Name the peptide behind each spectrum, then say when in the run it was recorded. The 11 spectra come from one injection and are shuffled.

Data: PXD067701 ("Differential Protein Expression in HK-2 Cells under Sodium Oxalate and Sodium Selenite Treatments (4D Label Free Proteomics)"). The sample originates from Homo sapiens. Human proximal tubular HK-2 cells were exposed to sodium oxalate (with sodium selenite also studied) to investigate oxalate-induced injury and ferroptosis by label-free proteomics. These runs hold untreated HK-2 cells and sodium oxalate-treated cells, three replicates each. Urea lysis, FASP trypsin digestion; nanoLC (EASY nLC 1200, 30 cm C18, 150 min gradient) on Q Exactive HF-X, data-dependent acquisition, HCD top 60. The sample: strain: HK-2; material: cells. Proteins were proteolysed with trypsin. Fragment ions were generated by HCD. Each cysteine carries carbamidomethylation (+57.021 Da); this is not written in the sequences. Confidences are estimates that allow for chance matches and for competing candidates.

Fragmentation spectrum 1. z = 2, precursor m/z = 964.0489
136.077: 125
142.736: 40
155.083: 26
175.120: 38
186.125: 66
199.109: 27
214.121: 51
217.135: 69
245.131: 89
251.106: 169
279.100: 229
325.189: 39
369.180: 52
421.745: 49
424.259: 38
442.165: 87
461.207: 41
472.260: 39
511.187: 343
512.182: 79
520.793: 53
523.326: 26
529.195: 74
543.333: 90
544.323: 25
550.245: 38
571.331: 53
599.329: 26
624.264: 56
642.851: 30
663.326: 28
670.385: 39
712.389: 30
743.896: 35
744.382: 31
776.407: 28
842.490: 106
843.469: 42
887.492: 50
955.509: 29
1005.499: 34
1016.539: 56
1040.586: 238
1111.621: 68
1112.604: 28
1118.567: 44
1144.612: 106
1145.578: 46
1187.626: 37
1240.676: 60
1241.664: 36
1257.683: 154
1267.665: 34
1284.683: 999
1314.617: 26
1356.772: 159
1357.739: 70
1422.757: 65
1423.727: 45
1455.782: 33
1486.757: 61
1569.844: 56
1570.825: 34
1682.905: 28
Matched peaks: [(175.120, "y(1)+"), (887.492, "y(8)+"), (1016.539, "y(9)+"), (1144.612, "y(10)+"), (1257.683, "y(11)+"), (1356.772, "y(12)+"), (1569.844, "y(14)+"), (245.131, "b(2)+"), (472.260, "b(4)+"), (571.331, "b(5)+"), (670.385, "b(6)+"), (1040.586, "b(9)+"), (1240.676, "y(11)-NH3+"), (217.135, "a(2)+"), (543.333, "a(5)+"), (955.509, "prec-NH3++"), (325.189, "PIN internal"), (424.259, "PINV internal"), (523.326, "PINVV internal")]
Candidate: FPINVVIQENGSLVEIR
Probability: 99%
Elution time: 121.8 minutes

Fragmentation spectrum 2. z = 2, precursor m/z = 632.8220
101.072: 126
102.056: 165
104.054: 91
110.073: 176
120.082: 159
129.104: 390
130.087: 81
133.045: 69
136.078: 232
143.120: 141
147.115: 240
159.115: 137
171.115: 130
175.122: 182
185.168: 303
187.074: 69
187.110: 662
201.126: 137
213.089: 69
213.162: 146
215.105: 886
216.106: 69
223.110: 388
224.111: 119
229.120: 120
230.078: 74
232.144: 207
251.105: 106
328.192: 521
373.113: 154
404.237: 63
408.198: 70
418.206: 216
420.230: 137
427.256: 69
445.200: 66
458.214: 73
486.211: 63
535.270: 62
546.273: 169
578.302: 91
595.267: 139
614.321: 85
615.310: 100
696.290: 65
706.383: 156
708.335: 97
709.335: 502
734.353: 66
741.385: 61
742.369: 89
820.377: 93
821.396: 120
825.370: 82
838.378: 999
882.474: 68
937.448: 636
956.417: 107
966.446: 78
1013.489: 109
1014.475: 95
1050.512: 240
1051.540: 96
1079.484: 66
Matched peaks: [(175.122, "y(1)+"), (232.144, "y(2)+"), (418.206, "y(4)+"), (546.273, "y(5)+"), (709.335, "y(6)+"), (838.378, "y(7)+"), (937.448, "y(8)+"), (1050.512, "y(9)+"), (215.105, "b(2)+"), (328.192, "b(3)+"), (427.256, "b(4)+"), (820.377, "y(7)-H2O+"), (187.110, "a(2)+"), (185.168, "VL-CO internal"), (187.074, "GE internal"), (201.126, "VE-CO internal"), (213.162, "VL internal"), (229.120, "VE internal"), (101.072, "imm Q"), (102.056, "imm E"), (136.078, "imm Y")]
Candidate: DVLVEYQGEGR
Probability: 99%
Elution time: 25.3 minutes

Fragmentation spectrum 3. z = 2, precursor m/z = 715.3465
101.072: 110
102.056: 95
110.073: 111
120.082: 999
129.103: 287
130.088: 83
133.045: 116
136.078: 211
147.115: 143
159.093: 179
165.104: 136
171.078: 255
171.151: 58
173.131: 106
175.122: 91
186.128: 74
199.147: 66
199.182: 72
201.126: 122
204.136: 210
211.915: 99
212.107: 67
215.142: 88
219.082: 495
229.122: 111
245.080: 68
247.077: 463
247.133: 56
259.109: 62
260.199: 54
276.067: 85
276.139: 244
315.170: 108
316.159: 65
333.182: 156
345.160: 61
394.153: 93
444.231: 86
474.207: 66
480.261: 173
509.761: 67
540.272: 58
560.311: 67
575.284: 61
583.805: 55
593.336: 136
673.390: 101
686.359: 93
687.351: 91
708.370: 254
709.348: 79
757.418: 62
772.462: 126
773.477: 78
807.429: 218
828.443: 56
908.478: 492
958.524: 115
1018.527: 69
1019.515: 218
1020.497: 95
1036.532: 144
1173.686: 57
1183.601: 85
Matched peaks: [(147.115, "y(1)+"), (204.136, "y(2)+"), (333.182, "y(3)+"), (593.336, "y(5)+"), (708.370, "y(6)+"), (807.429, "y(7)+"), (908.478, "y(8)+"), (1036.532, "y(9)+"), (1183.601, "y(10)+"), (247.077, "b(2)+"), (394.153, "b(3)+"), (129.103, "y(1)-H2O+"), (130.088, "y(1)-NH3+"), (315.170, "y(3)-H2O+"), (316.159, "y(3)-NH3+"), (1018.527, "y(9)-H2O+"), (1019.515, "y(9)-NH3+"), (509.761, "y(9)-H2O++"), (583.805, "y(10)-NH3++"), (219.082, "a(2)+"), (173.131, "TV-CO internal"), (201.126, "TV internal"), (229.122, "DL internal"), (276.139, "FQ internal"), (101.072, "imm Q"), (102.056, "imm E"), (120.082, "imm F")]
Candidate: DMFQTVDLFEGK
Probability: 99%
Elution time: 105.9 minutes

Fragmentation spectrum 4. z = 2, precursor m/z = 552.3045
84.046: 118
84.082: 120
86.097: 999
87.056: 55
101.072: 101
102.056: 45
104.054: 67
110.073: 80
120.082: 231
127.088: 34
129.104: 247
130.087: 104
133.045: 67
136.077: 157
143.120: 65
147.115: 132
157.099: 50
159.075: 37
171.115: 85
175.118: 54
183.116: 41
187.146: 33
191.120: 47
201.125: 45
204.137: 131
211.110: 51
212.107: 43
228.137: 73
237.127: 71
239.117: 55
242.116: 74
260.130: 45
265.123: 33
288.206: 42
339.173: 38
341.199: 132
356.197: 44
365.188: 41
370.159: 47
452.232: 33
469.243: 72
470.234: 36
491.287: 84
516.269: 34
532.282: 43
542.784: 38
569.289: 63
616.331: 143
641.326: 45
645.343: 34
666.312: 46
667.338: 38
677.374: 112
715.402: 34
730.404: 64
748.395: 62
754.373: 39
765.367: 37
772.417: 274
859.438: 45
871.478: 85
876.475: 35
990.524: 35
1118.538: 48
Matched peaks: [(147.115, "y(1)+"), (204.137, "y(2)+"), (491.287, "y(5)+"), (677.374, "y(6)+"), (876.475, "y(8)+"), (990.524, "y(9)+"), (228.137, "b(2)+"), (356.197, "b(3)+"), (129.104, "y(1)-H2O+"), (130.087, "y(1)-NH3+"), (730.404, "y(7)-H2O+"), (859.438, "y(8)-NH3+"), (211.110, "b(2)-NH3+"), (339.173, "b(3)-NH3+"), (84.046, "imm Q-NH3"), (84.082, "imm K-NH3"), (86.097, "imm L/I"), (87.056, "imm N"), (101.072, "imm Q")]
Candidate: LNQAWSSLGK
Probability: 99%
Elution time: 26.3 minutes

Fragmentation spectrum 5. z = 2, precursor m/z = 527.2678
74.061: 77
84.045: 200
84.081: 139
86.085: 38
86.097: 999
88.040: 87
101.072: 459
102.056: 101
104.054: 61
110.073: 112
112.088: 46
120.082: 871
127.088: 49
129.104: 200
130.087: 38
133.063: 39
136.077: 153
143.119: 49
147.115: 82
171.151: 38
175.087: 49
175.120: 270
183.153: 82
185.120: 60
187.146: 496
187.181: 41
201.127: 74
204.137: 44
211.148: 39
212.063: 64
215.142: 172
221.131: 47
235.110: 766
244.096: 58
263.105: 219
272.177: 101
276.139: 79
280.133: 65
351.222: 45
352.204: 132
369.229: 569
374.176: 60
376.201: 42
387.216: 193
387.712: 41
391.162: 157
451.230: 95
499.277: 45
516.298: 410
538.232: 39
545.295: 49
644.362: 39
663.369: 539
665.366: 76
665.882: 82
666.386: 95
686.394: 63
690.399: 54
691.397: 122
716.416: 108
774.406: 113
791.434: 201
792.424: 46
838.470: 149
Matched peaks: [(175.120, "y(1)+"), (272.177, "y(2)+"), (369.229, "y(3)+"), (516.298, "y(4)+"), (663.369, "y(5)+"), (791.434, "y(6)+"), (263.105, "b(2)+"), (391.162, "b(3)+"), (538.232, "b(4)+"), (352.204, "y(3)-NH3+"), (499.277, "y(4)-NH3+"), (774.406, "y(6)-NH3+"), (387.712, "y(6)-NH3++"), (88.040, "a(1)+"), (235.110, "a(2)+"), (276.139, "FQ internal"), (84.045, "imm Q-NH3"), (101.072, "imm Q"), (112.088, "imm R-NH3"), (120.082, "imm F")]
Candidate: DFQFFPPR
Probability: 99%
Elution time: 77.9 minutes

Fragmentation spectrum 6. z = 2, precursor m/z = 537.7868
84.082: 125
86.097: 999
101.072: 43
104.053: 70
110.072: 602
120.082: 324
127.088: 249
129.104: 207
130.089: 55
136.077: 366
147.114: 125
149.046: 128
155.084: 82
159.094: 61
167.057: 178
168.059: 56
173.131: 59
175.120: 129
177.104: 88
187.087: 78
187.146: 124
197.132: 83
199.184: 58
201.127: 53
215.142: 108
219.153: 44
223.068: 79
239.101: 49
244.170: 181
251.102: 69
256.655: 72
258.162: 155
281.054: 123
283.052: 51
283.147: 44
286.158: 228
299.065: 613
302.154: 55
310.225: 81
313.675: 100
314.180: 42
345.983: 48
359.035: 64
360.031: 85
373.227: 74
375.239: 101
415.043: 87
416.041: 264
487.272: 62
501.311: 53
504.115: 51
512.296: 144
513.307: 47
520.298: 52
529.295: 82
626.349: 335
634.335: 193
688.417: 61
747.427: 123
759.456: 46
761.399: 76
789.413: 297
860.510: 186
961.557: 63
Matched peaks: [(175.120, "y(1)+"), (529.295, "y(4)+"), (626.349, "y(5)+"), (313.675, "y(5)++"), (789.413, "y(6)+"), (286.158, "b(2)+"), (258.162, "a(2)+"), (136.077, "imm Y"), (159.094, "imm W")]
Candidate: VWYPPWAR
Probability: 95%
Elution time: 69.1 minutes

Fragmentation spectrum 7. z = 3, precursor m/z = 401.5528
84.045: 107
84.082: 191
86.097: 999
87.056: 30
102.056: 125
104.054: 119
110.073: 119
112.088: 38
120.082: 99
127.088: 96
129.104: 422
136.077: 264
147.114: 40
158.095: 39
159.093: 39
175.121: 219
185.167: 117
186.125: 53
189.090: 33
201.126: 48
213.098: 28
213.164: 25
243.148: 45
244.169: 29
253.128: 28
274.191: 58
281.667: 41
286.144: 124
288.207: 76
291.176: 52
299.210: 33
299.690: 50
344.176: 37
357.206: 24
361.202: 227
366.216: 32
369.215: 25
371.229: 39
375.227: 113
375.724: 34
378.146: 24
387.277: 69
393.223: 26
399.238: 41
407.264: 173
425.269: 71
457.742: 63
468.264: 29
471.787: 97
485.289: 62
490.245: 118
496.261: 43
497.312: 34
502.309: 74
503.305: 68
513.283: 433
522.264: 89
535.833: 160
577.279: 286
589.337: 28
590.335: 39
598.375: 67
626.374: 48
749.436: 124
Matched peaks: [(175.121, "y(1)+"), (361.202, "y(2)+"), (490.245, "y(3)+"), (577.279, "y(4)+"), (399.238, "b(3)+"), (513.283, "b(4)+"), (626.374, "b(5)+"), (357.206, "b(6)++"), (158.095, "y(1)-NH3+"), (344.176, "y(2)-NH3+"), (127.088, "b(2)-NH3++"), (496.261, "b(4)-NH3+"), (485.289, "a(4)+"), (598.375, "a(5)+"), (201.126, "IS internal"), (84.045, "imm E-H2O"), (86.097, "imm L/I"), (87.056, "imm N"), (102.056, "imm E"), (112.088, "imm R-NH3"), (159.093, "imm W")]
Candidate: IRENISEWR
Probability: 99%
Elution time: 19.6 minutes

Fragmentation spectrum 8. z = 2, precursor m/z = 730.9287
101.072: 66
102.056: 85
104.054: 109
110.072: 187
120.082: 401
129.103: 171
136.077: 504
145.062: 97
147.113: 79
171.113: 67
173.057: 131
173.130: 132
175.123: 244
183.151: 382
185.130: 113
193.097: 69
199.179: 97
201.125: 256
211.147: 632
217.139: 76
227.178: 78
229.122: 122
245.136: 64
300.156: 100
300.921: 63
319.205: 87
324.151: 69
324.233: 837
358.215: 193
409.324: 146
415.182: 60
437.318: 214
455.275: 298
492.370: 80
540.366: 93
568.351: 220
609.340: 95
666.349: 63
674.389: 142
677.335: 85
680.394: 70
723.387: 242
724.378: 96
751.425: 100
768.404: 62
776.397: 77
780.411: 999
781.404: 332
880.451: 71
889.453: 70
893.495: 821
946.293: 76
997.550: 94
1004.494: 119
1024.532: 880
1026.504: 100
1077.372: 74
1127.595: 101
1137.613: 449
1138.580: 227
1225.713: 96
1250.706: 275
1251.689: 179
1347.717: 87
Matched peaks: [(175.123, "y(1)+"), (609.340, "y(5)+"), (723.387, "y(7)+"), (780.411, "y(8)+"), (893.495, "y(9)+"), (1024.532, "y(10)+"), (1137.613, "y(11)+"), (1250.706, "y(12)+"), (674.389, "y(13)++"), (211.147, "b(2)+"), (324.233, "b(3)+"), (437.318, "b(4)+"), (568.351, "b(5)+"), (183.151, "a(2)+"), (409.324, "a(4)+"), (540.366, "a(5)+"), (217.139, "LM-CO internal"), (227.178, "LL internal"), (245.136, "LM internal"), (455.275, "PLLM internal"), (104.054, "imm M"), (136.077, "imm Y")]
Candidate: LPLLMLGGGGYTIR
Probability: 99%
Elution time: 117.7 minutes

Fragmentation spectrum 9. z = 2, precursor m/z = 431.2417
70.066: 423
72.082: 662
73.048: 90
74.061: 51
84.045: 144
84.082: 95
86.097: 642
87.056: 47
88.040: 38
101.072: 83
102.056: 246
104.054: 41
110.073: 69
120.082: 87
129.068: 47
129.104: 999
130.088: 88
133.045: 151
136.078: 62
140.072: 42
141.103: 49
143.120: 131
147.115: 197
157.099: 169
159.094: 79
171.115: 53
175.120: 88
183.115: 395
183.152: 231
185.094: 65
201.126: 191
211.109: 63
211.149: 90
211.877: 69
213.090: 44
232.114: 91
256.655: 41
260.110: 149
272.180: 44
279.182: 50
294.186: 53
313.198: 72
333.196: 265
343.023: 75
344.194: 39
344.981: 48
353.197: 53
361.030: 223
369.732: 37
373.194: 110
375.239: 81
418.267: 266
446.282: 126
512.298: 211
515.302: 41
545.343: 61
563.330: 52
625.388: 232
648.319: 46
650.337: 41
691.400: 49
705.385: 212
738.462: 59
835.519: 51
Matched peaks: [(147.115, "y(1)+"), (333.196, "y(2)+"), (446.282, "y(3)+"), (705.385, "y(5)+"), (353.197, "y(5)++"), (157.099, "b(2)+"), (130.088, "y(1)-NH3+"), (129.104, "a(2)+"), (373.194, "CVI internal"), (72.082, "imm V"), (84.082, "imm K-NH3"), (86.097, "imm L/I"), (133.045, "imm C(cam)"), (159.094, "imm W")]
Candidate: GVCVIWK
Probability: 98%
Elution time: 34.8 minutes

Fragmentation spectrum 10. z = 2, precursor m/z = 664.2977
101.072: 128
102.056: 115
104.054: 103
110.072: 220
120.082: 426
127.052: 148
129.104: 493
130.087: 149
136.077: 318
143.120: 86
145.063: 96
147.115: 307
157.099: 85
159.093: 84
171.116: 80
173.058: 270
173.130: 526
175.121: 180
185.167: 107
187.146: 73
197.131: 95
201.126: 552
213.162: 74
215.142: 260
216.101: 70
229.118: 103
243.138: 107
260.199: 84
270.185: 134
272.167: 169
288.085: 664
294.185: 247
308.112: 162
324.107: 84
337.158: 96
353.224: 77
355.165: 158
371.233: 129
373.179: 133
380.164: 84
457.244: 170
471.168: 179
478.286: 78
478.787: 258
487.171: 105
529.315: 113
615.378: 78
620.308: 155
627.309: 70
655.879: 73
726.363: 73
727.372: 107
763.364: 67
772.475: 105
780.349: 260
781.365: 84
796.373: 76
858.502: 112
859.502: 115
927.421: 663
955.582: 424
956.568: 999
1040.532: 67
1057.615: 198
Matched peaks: [(147.115, "y(1)+"), (294.185, "y(2)+"), (457.244, "y(3)+"), (620.308, "y(4)+"), (780.349, "y(5)+"), (927.421, "y(6)+"), (173.058, "b(2)+"), (288.085, "b(3)+"), (129.104, "y(1)-H2O+"), (130.087, "y(1)-NH3+"), (145.063, "a(2)+"), (487.171, "CYY internal"), (120.082, "imm F"), (136.077, "imm Y")]
Candidate: GDDIFCYYFK
Probability: 99%
Elution time: 85.8 minutes

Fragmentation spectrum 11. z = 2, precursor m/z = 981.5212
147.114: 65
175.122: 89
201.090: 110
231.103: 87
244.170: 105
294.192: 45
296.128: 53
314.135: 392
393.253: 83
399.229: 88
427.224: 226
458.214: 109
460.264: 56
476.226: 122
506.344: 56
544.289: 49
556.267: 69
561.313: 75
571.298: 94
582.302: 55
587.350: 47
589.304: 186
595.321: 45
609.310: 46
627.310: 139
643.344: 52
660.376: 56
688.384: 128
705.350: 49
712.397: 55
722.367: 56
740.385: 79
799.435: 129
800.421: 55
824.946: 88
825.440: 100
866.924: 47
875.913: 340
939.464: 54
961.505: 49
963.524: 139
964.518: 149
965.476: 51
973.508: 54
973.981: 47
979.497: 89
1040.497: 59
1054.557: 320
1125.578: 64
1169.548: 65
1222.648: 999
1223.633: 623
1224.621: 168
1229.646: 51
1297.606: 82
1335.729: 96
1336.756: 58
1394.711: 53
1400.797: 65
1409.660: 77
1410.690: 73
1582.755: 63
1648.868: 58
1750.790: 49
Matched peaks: [(147.114, "y(1)+"), (244.170, "y(2)+"), (587.350, "y(5)+"), (799.435, "y(7)+"), (1054.557, "y(10)+"), (1125.578, "y(11)+"), (1222.648, "y(12)+"), (1335.729, "y(13)+"), (1648.868, "y(16)+"), (824.946, "y(16)++"), (201.090, "b(2)+"), (627.310, "b(6)+"), (740.385, "b(7)+"), (722.367, "b(7)-H2O+"), (712.397, "a(7)+"), (427.224, "LPTD internal"), (556.267, "PDLTE internal"), (595.321, "PTDLPA internal"), (825.440, "y(16)++ isotope")]
Candidate: EALPTDLPAPSAPDLTEPK
Probability: 99%
Elution time: 76.6 minutes